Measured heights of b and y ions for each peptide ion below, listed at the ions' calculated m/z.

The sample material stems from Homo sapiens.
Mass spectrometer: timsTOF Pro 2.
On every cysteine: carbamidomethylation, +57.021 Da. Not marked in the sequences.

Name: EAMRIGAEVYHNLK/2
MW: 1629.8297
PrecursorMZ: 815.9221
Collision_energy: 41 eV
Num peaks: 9
374.240 100 y3
511.299 75 y4
601.313 86 b5
674.362 69 y5
858.414 51 b8
957.482 82 b9
1120.546 53 b10
1257.604 52 b11
1299.717 88 y11

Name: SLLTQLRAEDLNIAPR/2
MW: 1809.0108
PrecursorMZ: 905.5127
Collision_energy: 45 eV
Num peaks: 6
314.207 100 b3
570.336 23 y5
683.420 68 y6
798.447 45 y7
998.527 24 y9
1127.605 73 b10

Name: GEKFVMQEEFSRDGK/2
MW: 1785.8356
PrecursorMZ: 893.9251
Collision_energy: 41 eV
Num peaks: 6
561.303 52 b5
709.363 47 y6
820.402 83 b7
838.405 36 y7
967.448 100 y8
1325.615 89 y11

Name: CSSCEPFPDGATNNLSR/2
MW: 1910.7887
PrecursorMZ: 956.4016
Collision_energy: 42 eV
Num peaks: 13
262.151 93 y2
489.278 62 y4
495.133 92 b4
624.175 66 b5
704.369 78 y6
721.228 24 b6
832.427 75 y8
868.296 76 b7
965.349 29 b8
1044.507 96 y10
1288.628 48 y12
1417.671 100 y13
1423.525 40 b13